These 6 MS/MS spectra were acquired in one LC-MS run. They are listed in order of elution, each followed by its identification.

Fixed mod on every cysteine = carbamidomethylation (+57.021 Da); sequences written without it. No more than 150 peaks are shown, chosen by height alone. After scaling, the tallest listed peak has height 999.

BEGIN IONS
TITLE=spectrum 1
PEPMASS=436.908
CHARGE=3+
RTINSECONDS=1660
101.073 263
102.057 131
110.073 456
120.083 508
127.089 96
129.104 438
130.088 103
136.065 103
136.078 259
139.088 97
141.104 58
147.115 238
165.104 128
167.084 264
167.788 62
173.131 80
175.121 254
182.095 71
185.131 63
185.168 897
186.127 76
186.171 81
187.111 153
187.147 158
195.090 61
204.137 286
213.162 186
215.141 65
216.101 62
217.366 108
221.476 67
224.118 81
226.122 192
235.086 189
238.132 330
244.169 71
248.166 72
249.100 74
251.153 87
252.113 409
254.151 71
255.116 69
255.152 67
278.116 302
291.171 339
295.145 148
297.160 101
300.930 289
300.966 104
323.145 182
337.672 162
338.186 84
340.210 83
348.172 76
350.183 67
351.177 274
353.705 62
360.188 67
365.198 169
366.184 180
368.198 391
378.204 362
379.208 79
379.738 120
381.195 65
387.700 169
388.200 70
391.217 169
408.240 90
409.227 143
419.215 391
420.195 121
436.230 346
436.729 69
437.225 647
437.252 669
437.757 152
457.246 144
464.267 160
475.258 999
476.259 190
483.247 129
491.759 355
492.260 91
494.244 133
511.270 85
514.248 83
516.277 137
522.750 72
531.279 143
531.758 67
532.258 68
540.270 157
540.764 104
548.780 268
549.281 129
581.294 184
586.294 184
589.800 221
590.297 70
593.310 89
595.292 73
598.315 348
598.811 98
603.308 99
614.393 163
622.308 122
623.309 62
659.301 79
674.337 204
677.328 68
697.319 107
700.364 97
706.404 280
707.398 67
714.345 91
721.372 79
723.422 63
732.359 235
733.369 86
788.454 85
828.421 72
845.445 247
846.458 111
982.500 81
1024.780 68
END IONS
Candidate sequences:
- LVNHLEQPSSGK 0.99
Share of listed intensity explained: 48%
Fragment assignments: 147.115 y1 +K, 204.137 y2 +G, 291.171 y3 +S, 378.204 y4 +S, 475.258 y5 +P, 238.132 y5 2+, 603.308 y6 +Q, 732.359 y7 +E, 845.445 y8 +L, 982.500 y9 +H, 491.759 y9 2+, 548.780 y10 2+ +N, 598.315 y11 2+ +V, 213.162 b2 +LV, 464.267 b4 +NH, 706.404 b6 +LE, 353.705 b6 2+, 129.104 y1-H2O, 130.088 y1-NH3, 186.127 y2-H2O, 187.111 y2-NH3, 360.188 y4-H2O, 457.246 y5-H2O, 586.294 y6-NH3, 714.345 y7-H2O, 828.421 y8-NH3, 483.247 y9-NH3 2+, 540.270 y10-NH3 2+, 589.800 y11-NH3 2+, 185.168 a2, 224.118 int NH-CO, 226.122 int QP, 251.153 int HL, 252.113 int NH, 365.198 int NHL, 494.244 int NHLE, 101.073 Q immonium, 102.057 E immonium, 110.073 H immonium, 186.171 a2 13C, 379.208 y4 13C, 476.259 y5 13C, 492.260 y9 2+ 13C, 549.281 y10 2+ 13C, 590.297 y11-NH3 2+ 13C, 598.811 y11 2+ 13C, 733.369 y7 13C

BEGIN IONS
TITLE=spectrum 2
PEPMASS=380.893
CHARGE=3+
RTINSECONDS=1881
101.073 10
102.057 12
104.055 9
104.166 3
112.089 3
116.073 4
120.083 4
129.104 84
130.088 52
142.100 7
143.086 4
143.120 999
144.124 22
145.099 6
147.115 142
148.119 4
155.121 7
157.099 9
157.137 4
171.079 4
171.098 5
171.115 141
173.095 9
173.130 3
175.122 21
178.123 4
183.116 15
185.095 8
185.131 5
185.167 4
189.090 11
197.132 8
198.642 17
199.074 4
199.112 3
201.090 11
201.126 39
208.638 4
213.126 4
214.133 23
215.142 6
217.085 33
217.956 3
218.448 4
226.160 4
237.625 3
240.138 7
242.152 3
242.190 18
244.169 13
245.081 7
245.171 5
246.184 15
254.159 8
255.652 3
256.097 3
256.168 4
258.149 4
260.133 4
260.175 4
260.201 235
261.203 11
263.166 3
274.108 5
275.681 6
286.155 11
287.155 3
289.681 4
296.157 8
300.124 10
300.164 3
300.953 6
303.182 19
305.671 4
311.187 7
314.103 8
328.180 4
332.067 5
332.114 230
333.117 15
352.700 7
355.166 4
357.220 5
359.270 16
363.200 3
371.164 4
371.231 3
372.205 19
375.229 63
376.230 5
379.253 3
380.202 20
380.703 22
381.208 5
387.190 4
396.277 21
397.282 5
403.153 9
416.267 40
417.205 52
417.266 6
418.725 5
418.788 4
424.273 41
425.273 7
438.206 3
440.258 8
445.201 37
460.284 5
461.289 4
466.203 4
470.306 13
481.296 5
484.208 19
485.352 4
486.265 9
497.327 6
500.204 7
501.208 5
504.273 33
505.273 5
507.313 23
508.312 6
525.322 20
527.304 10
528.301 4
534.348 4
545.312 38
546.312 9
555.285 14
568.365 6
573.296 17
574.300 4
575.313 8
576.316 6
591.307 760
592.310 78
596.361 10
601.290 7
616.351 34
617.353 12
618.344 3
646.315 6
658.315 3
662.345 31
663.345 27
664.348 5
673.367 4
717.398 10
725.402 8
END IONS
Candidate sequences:
- RGPITAEIQR 0.90
Share of listed intensity explained: 10%
Fragment assignments: 175.122 y1 +R, 303.182 y2 +Q, 416.267 y3 +I, 208.638 y3 2+, 545.312 y4 +E, 616.351 y5 +A, 717.398 y6 +T, 214.133 b2 +RG, 311.187 b3 +P, 424.273 b4 +I, 525.322 b5 +T, 263.166 b5 2+, 596.361 b6 +A, 725.402 b7 +E, 286.155 y2-NH3, 527.304 y4-H2O, 300.164 y5-NH3 2+, 507.313 b5-H2O, 254.159 b5-H2O 2+, 289.681 b6-H2O 2+, 396.277 a4, 497.327 a5, 568.365 a6, 101.073 Q immonium, 102.057 E immonium, 112.089 R-NH3 immonium, 287.155 y2-NH3 13C, 397.282 a4 13C, 425.273 b4 13C, 508.312 b5-H2O 13C, 546.312 y4 13C, 617.353 y5 13C

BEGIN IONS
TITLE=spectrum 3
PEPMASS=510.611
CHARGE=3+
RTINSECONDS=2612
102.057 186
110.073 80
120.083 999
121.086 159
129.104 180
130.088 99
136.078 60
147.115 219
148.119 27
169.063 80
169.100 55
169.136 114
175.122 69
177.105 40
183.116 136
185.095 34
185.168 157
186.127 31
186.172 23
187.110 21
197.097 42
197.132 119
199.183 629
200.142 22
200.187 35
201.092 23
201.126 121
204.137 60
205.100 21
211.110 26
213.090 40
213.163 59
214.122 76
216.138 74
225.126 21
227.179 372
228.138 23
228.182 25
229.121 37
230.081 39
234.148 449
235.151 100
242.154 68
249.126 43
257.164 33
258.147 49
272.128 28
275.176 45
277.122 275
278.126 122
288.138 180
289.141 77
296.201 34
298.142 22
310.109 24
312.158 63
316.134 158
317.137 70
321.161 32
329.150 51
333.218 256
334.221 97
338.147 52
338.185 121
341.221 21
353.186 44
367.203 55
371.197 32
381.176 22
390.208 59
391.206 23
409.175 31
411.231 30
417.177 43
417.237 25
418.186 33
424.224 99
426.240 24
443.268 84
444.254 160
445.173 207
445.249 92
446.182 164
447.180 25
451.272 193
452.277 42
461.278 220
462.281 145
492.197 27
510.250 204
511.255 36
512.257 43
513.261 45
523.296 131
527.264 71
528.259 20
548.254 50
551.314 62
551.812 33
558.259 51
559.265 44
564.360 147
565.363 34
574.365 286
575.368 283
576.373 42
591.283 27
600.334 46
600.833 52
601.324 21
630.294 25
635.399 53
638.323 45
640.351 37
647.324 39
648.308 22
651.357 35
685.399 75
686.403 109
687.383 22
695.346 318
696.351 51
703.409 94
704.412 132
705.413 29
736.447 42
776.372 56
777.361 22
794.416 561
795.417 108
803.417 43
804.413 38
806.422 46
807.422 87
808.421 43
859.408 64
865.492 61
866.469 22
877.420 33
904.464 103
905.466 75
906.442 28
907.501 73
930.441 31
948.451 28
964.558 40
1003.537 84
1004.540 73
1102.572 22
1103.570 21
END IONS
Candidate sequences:
- EVAEHVETALIYR 0.90
Share of listed intensity explained: 12%
Fragment assignments: 175.122 y1 +R, 338.185 y2 +Y, 451.272 y3 +I, 564.360 y4 +L, 635.399 y5 +A, 736.447 y6 +T, 865.492 y7 +E, 964.558 y8 +V, 551.314 y9 2+ +H, 651.357 y11 2+ +AE, 229.121 b2 +EV, 321.161 y2-NH3, 211.110 b2-H2O, 548.254 b5-H2O, 647.324 b6-H2O, 776.372 b7-H2O, 877.420 b8-H2O, 948.451 b9-H2O, 102.057 a1, 201.126 a2, 110.073 H immonium, 136.078 Y immonium, 452.277 y3 13C, 551.812 y9 2+ 13C, 565.363 y4 13C
Likely co-fragmented peptide: VNDPVVTYLHDQK/3 at m/z 509.94, with 147.115 y1, 214.122 b2, 275.176 y2, 329.150 b3, 390.208 y3, 527.264 y4, 640.351 y5, 803.417 y6, 904.464 y7, 1003.537 y8

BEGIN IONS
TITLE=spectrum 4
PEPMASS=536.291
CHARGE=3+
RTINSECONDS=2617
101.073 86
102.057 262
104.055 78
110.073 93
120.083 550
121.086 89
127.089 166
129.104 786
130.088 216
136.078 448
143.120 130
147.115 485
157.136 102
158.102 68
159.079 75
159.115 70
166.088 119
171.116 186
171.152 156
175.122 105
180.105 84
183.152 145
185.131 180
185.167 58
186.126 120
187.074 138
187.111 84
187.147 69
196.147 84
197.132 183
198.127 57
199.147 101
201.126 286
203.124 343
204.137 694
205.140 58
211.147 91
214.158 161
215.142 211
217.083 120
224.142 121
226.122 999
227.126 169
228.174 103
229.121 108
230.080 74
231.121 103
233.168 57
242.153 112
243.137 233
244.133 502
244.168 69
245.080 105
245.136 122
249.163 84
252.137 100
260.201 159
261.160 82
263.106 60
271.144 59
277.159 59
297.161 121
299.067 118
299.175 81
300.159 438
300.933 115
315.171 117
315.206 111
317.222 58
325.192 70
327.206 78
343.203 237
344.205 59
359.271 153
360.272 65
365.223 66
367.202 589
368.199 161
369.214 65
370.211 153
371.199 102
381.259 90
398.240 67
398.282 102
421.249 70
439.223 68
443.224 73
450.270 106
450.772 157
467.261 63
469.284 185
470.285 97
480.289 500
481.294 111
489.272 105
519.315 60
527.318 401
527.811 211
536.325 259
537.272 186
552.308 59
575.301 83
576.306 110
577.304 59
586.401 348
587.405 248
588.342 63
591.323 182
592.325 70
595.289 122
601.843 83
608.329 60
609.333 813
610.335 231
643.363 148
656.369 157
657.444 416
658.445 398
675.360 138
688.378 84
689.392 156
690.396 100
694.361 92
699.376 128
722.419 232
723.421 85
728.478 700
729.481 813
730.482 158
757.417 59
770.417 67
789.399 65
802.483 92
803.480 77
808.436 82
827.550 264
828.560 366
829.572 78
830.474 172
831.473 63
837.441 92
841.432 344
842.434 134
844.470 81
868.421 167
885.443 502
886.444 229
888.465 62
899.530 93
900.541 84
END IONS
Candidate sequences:
- KVGLEENDLELYGK 0.99
Share of listed intensity explained: 31%
Fragment assignments: 147.115 y1 +K, 204.137 y2 +G, 367.202 y3 +Y, 480.289 y4 +L, 609.333 y5 +E, 722.419 y6 +L, 837.441 y7 +D, 228.174 b2 +KV, 398.282 b4 +GL, 656.369 b6 +EE, 770.417 b7 +N, 885.443 b8 +D, 443.224 b8 2+, 129.104 y1-H2O, 130.088 y1-NH3, 186.126 y2-H2O, 187.111 y2-NH3, 591.323 y5-H2O, 211.147 b2-NH3, 381.259 b4-NH3, 868.421 b8-NH3, 300.159 int GLE, 102.057 E immonium, 136.078 Y immonium, 205.140 y2 13C, 481.294 y4 13C, 592.325 y5-H2O 13C, 610.335 y5 13C, 723.421 y6 13C, 886.444 b8 13C
Likely co-fragmented peptide: GSVVAAGAVVIK/2 at m/z 535.84, with 244.133 b3, 260.201 y2, 343.203 b4, 359.271 y3, 586.401 y6, 728.478 y8, 827.550 y9

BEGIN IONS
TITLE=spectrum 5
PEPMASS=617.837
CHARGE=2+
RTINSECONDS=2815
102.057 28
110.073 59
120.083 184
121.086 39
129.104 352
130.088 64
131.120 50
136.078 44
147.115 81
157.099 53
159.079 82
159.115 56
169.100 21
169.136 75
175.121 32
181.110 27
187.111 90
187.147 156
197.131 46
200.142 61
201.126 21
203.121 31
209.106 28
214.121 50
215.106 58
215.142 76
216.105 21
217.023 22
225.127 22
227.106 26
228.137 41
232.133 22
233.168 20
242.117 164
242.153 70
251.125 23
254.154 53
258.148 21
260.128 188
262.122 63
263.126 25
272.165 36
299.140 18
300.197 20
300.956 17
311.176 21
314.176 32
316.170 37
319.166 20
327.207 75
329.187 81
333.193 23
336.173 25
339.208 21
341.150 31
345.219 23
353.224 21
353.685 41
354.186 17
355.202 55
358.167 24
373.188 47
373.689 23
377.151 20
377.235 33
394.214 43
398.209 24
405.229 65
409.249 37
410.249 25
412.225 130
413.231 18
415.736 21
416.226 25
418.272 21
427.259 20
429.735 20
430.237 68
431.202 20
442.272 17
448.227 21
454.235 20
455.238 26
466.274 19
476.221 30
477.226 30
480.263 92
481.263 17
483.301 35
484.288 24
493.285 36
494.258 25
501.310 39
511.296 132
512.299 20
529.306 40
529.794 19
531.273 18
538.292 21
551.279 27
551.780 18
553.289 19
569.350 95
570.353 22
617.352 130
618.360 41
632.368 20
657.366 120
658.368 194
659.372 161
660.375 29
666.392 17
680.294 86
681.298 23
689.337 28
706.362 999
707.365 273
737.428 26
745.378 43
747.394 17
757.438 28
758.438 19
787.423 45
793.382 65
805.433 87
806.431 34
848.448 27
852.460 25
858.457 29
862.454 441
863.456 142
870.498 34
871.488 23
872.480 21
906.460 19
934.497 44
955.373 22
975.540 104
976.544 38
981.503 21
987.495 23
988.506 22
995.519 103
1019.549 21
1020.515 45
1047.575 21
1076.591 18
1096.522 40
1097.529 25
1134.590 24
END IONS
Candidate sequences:
- TGTLGVPEFGTR 0.99
Share of listed intensity explained: 49%
Fragment assignments: 175.121 y1 +R, 333.193 y3 +GT, 480.263 y4 +F, 706.362 y6 +PE, 353.685 y6 2+, 805.433 y7 +V, 862.454 y8 +G, 975.540 y9 +L, 1076.591 y10 +T, 159.079 b2 +TG, 260.128 b3 +T, 430.237 b5 +LG, 529.306 b6 +V, 689.337 y6-NH3, 787.423 y7-H2O, 394.214 y7-H2O 2+, 529.794 y10-H2O 2+, 242.117 b3-H2O, 355.202 b4-H2O, 412.225 b5-H2O, 511.296 b6-H2O, 232.133 a3, 501.310 a6, 169.136 int VP-CO, 187.147 int TL-CO, 197.131 int VP, 215.142 int TL, 227.106 int PE, 272.165 int GTL, 329.187 int GTLG, 431.202 int PEFG, 102.057 E immonium, 120.083 F immonium, 121.086 F immonium 13C, 354.186 y6 2+ 13C, 413.231 b5-H2O 13C, 481.263 y4 13C, 512.299 b6-H2O 13C, 707.365 y6 13C, 806.431 y7 13C, 863.456 y8 13C, 976.544 y9 13C
Likely co-fragmented peptide: GVPVAHPENLENLDEDAKEYVK/4 at m/z 617.32, with 147.115 y1, 157.099 b2, 254.154 b3, 353.224 b4, 409.249 y3, 538.292 y4, 666.392 y5, 737.428 y6, 852.460 y7, 981.503 y8

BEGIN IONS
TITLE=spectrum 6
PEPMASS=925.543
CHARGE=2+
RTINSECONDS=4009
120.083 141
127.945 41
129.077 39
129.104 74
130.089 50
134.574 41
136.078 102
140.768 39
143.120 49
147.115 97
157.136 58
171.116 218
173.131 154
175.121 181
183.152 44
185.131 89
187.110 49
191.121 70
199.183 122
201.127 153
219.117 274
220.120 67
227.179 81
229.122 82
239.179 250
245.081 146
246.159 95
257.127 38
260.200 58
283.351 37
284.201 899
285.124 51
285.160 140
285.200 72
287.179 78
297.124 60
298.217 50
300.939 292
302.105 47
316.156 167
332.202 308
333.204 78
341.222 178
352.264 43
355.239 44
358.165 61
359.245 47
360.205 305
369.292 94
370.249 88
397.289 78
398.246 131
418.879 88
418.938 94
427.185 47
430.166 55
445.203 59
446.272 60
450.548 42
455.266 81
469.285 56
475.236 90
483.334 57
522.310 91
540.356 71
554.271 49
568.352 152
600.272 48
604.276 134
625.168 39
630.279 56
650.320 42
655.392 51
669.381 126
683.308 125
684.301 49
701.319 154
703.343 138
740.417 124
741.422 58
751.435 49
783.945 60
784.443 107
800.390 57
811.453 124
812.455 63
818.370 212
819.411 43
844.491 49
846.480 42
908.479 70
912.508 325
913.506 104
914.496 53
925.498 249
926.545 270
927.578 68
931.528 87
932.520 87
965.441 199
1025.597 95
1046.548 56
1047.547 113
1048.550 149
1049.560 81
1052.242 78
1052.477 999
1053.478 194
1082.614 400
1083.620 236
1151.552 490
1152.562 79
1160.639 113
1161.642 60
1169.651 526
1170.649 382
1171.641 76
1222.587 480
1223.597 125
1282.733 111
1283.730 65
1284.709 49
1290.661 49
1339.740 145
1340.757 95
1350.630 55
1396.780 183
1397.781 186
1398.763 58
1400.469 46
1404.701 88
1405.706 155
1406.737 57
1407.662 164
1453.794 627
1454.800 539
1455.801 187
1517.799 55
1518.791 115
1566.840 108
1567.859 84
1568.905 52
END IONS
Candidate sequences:
- VAIIGGGLSGLTAAFYLAR 0.99
Share of listed intensity explained: 39%
Fragment assignments: 175.121 y1 +R, 246.159 y2 +A, 359.245 y3 +L, 522.310 y4 +Y, 669.381 y5 +F, 740.417 y6 +A, 811.453 y7 +A, 912.508 y8 +T, 1025.597 y9 +L, 1082.614 y10 +G, 1169.651 y11 +S, 1282.733 y12 +L, 1339.740 y13 +G, 1396.780 y14 +G, 1453.794 y15 +G, 783.945 y16 2+ +I, 171.116 b2 +VA, 284.201 b3 +I, 397.289 b4 +I, 568.352 b7 +GGG, 143.120 a2, 369.292 a4, 540.356 a7, 285.160 int IGGG, 298.217 int AII, 341.222 int IIGG, 355.239 int AIIG, 120.083 F immonium, 136.078 Y immonium, 741.422 y6 13C, 784.443 y16 2+ 13C, 812.455 y7 13C, 913.506 y8 13C, 1083.620 y10 13C, 1170.649 y11 13C, 1283.730 y12 13C, 1397.781 y14 13C, 1454.800 y15 13C, 1455.801 y15 13C2
Likely co-fragmented peptide: SLDEGQAVSFDVEDGQR/2 at m/z 926.43, with 201.127 b2, 316.156 b3, 360.205 y3, 604.276 y5, 630.279 b6, 701.319 b7, 703.343 y6, 800.390 b8, 818.370 y7, 965.441 y8, 1052.477 y9, 1151.552 y10, 1222.587 y11, 1407.662 y13

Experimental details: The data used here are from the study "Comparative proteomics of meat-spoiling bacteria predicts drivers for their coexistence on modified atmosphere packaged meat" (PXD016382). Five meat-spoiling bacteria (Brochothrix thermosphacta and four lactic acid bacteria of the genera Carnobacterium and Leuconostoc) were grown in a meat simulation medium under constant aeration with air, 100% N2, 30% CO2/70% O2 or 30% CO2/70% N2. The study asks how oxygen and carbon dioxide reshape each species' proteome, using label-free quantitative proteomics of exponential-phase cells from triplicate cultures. Sample conditions: material: bacterial cells; medium: meat simulation medium; time: exponential growth phase. Peptides were generated by digestion with trypsin. Instrument used: Q Exactive HF-X. Fragmentation used: HCD.